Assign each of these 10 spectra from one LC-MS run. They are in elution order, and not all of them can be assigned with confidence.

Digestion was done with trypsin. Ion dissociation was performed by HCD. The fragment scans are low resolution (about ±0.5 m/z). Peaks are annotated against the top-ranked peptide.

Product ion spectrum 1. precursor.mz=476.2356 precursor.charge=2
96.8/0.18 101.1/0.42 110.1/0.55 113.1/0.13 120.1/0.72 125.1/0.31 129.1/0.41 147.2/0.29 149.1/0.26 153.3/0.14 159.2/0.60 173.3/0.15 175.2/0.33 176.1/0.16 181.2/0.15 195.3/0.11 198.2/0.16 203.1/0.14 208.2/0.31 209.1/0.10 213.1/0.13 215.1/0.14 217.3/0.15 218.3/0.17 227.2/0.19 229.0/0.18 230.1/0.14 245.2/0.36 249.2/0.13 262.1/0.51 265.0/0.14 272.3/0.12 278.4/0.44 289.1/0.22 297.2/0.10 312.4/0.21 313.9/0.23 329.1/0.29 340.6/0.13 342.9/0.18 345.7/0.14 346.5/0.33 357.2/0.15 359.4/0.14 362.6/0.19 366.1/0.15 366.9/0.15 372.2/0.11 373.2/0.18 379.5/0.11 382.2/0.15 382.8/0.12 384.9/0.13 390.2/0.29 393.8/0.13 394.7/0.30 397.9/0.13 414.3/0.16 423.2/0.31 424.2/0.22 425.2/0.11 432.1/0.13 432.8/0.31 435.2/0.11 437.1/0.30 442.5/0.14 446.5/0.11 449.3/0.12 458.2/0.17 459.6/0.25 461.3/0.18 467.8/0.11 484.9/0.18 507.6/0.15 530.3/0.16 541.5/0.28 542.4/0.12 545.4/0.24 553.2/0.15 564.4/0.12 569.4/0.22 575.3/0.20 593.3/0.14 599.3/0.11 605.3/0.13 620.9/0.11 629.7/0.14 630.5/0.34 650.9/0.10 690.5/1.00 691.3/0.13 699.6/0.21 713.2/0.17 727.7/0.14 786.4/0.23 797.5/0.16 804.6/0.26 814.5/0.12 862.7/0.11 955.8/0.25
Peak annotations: nothing assigned
Assignment: unidentified
Observed mass: 950.457 Da

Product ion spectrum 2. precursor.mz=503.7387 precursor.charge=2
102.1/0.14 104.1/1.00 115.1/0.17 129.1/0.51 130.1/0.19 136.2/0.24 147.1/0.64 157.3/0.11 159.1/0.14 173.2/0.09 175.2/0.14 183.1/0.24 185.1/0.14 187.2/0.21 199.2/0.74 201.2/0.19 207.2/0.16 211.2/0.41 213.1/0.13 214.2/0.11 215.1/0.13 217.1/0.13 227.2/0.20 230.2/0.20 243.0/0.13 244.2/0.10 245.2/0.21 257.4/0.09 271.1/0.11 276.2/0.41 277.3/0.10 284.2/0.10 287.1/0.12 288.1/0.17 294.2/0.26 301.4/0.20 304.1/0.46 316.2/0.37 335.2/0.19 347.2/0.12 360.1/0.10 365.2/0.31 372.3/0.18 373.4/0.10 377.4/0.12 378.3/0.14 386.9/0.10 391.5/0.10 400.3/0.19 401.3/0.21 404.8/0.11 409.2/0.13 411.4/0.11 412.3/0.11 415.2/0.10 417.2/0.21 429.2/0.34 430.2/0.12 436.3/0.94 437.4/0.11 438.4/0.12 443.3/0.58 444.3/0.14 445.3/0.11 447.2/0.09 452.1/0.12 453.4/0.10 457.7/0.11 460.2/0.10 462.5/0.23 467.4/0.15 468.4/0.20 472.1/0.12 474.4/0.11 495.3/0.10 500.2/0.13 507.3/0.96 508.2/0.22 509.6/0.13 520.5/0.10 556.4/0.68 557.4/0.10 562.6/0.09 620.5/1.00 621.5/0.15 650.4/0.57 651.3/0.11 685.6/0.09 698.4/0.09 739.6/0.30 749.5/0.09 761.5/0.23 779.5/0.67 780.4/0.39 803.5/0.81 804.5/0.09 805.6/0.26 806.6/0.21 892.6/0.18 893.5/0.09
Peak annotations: nothing assigned
Assignment: no peptide assigned
Observed mass: 1005.463 Da

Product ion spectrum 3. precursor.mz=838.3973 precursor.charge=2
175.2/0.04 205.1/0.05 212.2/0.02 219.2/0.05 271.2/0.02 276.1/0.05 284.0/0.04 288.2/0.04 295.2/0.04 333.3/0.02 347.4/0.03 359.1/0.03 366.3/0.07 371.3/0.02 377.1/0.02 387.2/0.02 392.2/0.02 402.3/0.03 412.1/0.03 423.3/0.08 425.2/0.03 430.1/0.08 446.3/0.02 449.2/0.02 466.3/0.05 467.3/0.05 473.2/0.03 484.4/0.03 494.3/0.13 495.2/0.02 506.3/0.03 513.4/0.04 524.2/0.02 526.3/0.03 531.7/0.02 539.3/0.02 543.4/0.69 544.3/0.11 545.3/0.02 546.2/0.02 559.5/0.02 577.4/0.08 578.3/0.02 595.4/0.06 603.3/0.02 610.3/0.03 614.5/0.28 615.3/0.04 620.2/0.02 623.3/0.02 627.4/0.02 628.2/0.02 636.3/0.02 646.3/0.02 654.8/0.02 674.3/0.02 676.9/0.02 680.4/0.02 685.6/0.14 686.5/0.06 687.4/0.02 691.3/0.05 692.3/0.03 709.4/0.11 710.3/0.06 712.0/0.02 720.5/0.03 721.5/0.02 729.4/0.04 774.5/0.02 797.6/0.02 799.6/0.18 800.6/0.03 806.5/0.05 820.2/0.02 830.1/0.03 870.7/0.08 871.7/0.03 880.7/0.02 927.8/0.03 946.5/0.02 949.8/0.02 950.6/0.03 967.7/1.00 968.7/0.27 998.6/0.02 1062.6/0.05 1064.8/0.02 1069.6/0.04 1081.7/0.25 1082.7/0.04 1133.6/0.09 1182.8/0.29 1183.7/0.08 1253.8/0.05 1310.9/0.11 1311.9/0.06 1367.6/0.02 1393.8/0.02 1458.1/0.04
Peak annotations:
- y(1), 175.2
- y(2), 288.2
- y(4), 446.3
- y(5), 543.4
- y(6), 614.5
- y(7), 685.6
- y(8), 799.6
- y(9), 870.7
- y(10), 967.7
- y(10)(2+), 484.4
- y(11), 1081.7
- y(12), 1182.8
- y(13), 1253.8
- y(14), 1310.9
- b(2), 219.2
- b(3), 366.3
- b(4), 423.3
- b(5), 494.3
- b(6), 595.4
- b(7), 709.4
- b(8), 806.5
- b(11), 1062.6
- b(12), 1133.6
- y(10)-NH3, 950.6
- y(11)-NH3, 1064.8
- b(6)-H2O, 577.4
- a(5), 466.3
- b(5) isotope, 495.2
- y(5) isotope, 544.3
- b(6)-H2O isotope, 578.3
- y(6) isotope, 615.3
- y(7) isotope, 686.5
- b(7) isotope, 710.3
- y(8) isotope, 800.6
- y(9) isotope, 871.7
- y(10) isotope, 968.7
- y(11) isotope, 1082.7
- y(12) isotope, 1183.7
- y(14) isotope, 1311.9
Assignment: AM(ox)M(ox)GATNPANAAPGTIR (prob. 99%)
Elemental formula: C67H114N22O24S2
Explained intensity: 75%
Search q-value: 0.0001
Protein match: Nucleoside diphosphate kinase (ndk, Q9RRJ1)
Observed mass: 1674.780 Da

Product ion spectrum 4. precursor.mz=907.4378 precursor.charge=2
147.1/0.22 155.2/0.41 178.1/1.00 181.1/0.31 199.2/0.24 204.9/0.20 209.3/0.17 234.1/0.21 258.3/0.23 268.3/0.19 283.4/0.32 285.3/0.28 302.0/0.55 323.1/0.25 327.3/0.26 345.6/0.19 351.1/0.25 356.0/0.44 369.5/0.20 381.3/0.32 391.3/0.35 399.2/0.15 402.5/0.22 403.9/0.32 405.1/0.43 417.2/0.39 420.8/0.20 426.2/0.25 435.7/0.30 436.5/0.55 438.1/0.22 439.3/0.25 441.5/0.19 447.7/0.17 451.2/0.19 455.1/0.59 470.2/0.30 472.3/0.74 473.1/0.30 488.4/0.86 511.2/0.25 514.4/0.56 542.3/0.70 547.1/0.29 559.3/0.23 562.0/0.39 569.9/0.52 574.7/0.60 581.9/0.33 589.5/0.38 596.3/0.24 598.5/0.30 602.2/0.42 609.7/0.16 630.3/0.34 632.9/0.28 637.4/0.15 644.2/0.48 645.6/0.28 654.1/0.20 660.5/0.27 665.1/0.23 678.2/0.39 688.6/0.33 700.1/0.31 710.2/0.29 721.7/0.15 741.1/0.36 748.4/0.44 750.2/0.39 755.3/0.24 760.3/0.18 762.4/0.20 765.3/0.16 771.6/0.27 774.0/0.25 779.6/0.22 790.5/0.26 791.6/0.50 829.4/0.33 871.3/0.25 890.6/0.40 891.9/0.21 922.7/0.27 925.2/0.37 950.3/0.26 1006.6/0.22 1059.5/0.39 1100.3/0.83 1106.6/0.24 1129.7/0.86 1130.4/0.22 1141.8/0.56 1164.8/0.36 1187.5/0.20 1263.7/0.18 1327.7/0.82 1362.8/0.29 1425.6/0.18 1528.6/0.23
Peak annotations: nothing assigned
Assignment: no reliable match
Observed mass: 1812.861 Da

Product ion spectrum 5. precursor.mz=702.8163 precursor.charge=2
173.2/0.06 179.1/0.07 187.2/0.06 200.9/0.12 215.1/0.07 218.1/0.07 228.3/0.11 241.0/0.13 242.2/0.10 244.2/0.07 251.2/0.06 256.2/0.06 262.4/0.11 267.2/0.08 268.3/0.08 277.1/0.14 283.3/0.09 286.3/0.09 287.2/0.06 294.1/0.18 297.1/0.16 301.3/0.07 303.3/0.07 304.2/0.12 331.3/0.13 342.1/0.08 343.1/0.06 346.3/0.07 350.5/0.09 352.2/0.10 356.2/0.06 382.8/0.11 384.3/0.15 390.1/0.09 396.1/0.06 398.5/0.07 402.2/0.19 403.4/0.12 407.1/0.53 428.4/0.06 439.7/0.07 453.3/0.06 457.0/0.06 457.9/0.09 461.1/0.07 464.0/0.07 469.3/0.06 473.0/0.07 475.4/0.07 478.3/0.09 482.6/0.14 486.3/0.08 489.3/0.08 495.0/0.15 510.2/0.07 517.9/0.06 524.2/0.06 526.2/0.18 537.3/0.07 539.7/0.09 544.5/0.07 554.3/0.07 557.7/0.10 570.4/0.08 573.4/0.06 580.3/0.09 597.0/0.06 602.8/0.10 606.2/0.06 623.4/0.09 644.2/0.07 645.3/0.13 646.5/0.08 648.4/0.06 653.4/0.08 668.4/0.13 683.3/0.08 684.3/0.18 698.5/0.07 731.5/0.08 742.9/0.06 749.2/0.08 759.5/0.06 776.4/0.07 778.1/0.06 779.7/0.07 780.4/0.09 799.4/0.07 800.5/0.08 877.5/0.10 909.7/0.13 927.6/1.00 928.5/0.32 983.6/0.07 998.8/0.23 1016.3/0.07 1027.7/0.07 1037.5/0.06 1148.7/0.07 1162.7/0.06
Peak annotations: nothing assigned
Assignment: unidentified
Observed mass: 1403.618 Da

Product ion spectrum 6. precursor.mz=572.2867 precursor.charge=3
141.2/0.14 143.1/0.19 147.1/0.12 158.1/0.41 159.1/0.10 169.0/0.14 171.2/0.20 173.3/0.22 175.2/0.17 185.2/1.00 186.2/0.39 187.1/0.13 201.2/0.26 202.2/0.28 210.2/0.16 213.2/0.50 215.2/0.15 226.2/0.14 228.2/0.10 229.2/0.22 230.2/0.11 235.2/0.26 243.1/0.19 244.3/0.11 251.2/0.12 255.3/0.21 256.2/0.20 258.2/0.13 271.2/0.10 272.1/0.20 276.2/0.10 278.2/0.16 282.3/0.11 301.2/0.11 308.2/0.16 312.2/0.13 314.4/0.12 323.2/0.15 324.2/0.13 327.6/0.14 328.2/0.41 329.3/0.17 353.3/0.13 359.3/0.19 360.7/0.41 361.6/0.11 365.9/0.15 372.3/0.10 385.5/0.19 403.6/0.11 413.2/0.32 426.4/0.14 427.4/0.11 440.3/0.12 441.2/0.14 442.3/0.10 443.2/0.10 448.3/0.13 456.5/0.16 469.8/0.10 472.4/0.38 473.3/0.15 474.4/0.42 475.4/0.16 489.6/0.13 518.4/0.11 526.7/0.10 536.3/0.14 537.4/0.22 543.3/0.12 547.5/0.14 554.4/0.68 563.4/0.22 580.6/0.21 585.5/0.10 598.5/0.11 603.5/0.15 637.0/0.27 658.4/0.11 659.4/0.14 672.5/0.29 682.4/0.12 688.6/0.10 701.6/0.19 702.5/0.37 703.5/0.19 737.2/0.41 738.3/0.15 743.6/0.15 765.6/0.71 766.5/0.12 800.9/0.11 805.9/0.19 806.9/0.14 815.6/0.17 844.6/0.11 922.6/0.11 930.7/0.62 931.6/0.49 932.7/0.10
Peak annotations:
- y(1), 175.2
- y(10)(2+), 580.6
- y(11)(2+), 637.0
- y(12)(2+), 701.6
- y(13)(2+), 737.2
- y(14)(2+), 765.6
- y(15)(2+), 800.9
- b(3), 243.1
- b(5), 443.2
- a(2), 158.1
Assignment: NAGAEISNLDDLGNRR (prob. 98%)
Elemental formula: C68H115N25O27
Explained intensity: 14%
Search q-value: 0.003
Protein match: Small ribosomal subunit protein bS6 (rpsF, Q9RY52)
Observed mass: 1713.838 Da

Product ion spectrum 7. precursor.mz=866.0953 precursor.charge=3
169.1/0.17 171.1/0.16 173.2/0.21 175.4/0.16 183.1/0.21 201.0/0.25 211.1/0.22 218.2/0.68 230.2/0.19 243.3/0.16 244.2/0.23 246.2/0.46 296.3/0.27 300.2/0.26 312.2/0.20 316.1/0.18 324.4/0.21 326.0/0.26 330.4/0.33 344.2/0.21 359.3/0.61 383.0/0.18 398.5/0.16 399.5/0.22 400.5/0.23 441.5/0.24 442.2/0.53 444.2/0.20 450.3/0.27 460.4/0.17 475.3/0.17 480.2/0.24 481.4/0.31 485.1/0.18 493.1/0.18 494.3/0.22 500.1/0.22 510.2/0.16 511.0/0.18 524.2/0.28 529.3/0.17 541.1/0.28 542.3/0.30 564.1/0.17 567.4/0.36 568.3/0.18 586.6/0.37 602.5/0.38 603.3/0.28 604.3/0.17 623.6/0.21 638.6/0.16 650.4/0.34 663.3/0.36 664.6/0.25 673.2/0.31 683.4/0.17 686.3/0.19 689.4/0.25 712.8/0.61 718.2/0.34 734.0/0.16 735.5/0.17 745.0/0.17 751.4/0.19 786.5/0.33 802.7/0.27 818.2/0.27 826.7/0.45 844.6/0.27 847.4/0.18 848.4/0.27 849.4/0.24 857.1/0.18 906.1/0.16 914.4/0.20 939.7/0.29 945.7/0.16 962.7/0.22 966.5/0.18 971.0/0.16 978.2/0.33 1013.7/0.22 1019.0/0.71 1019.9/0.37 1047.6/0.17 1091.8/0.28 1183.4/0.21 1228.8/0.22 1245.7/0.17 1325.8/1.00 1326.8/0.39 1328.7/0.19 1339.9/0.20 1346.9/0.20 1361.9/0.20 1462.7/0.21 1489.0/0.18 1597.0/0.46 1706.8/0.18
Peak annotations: nothing assigned
Assignment: unidentified
Observed mass: 2595.264 Da

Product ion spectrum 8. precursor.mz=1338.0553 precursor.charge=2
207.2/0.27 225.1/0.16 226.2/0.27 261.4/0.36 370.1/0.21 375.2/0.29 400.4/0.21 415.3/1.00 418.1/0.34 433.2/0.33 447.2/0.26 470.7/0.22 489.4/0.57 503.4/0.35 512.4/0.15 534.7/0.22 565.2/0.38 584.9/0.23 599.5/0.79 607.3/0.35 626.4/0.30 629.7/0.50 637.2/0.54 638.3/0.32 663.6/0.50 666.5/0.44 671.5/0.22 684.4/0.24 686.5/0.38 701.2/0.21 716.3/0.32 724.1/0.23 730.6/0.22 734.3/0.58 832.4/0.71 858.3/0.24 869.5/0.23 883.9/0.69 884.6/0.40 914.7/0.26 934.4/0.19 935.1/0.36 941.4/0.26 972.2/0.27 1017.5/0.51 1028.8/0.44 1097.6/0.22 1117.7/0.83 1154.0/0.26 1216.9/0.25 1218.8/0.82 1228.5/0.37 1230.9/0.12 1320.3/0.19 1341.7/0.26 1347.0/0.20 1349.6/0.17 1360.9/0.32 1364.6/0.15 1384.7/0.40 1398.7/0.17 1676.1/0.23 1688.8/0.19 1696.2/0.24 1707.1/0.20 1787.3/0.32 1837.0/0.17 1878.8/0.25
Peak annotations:
- y(5), 671.5
- y(9), 1117.7
- y(10), 1216.9
- b(5), 565.2
- a(2), 207.2
- a(6), 684.4
- b(15)-NH3 or y(14)-NH3, 1688.8
Assignment: AYENSFSGNQDVM(ox)VM(ox)SPDSDFFR (prob. 60%)
Observed mass: 2674.096 Da

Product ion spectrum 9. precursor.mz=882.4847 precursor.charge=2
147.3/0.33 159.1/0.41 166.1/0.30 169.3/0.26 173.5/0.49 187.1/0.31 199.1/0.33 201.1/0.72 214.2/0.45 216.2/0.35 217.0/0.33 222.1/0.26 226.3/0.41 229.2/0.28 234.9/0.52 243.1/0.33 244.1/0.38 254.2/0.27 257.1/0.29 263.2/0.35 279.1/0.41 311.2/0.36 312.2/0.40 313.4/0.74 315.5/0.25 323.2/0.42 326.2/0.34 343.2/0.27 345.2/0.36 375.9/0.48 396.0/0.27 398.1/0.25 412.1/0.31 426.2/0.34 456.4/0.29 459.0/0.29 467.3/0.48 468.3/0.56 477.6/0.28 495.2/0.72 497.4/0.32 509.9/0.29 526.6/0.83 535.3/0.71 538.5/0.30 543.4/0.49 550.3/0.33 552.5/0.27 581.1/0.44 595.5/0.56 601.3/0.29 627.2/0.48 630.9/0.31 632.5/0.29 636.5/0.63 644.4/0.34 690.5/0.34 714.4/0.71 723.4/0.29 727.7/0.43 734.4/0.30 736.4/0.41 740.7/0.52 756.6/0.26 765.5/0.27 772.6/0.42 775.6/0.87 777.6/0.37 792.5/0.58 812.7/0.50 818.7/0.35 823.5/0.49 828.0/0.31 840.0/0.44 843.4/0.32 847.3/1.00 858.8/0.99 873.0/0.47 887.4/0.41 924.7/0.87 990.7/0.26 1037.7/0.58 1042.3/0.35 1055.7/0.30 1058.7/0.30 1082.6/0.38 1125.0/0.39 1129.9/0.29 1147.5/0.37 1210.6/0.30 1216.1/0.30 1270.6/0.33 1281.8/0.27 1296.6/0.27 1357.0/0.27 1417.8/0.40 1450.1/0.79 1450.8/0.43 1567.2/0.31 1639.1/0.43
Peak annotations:
- y(7), 740.7
- y(9), 924.7
- y(10), 1037.7
- y(14), 1450.1
- b(2), 187.1
- b(3), 244.1
- b(4), 315.5
- y(5)-H2O, 538.5
- y(7)-NH3, 723.4
- b(2)-H2O, 169.3
- b(3)-H2O, 226.3
- a(2), 159.1
- a(3), 216.2
Assignment: EGGAPVDTIIALAVGPQR (prob. 35%)
Observed mass: 1762.955 Da

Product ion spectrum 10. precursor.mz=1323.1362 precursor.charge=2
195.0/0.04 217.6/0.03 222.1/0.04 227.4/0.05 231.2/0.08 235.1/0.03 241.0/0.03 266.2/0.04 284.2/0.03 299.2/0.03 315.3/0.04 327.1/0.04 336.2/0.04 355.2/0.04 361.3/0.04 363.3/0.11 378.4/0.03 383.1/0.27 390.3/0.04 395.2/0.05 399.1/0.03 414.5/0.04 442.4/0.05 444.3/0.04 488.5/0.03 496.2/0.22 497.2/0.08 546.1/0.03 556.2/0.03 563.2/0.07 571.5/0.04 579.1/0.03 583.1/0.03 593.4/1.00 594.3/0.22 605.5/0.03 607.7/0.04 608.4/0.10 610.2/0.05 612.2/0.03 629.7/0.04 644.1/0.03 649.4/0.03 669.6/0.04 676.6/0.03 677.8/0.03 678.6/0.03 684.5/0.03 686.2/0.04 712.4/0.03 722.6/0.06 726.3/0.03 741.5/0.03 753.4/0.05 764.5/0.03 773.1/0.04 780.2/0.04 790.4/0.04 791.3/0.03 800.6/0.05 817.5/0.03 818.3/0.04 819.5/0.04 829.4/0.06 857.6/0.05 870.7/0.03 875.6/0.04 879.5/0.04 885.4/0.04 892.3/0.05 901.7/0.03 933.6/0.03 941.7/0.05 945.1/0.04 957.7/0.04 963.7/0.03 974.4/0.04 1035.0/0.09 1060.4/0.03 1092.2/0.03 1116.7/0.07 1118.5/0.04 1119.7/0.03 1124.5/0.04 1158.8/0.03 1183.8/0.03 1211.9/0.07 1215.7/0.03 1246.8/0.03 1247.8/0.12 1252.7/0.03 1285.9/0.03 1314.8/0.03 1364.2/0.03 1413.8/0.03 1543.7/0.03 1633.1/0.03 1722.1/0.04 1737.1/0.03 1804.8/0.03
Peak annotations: nothing assigned
Assignment: no confident match
Observed mass: 2644.258 Da